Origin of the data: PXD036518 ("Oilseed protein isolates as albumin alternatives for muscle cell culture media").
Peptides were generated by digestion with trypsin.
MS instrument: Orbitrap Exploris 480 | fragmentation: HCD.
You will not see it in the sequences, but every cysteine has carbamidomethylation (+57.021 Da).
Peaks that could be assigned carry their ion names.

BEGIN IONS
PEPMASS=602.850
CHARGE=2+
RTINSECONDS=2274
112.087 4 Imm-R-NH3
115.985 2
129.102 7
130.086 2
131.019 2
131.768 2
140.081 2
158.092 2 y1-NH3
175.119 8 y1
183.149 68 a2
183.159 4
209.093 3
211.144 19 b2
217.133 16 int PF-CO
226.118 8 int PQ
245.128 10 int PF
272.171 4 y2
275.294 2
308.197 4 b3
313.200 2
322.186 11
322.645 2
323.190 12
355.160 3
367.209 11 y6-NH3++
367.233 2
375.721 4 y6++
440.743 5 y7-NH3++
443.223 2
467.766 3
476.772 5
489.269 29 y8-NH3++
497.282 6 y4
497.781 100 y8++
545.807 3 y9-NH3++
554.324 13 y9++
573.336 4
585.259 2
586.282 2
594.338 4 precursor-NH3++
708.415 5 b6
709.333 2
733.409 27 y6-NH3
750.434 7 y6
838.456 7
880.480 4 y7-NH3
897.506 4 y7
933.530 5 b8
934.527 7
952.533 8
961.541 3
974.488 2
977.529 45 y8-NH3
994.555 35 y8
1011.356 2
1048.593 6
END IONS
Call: PIPFPRPQPR [99%]
PTMs: none; Elemental formula: C57H89N17O12; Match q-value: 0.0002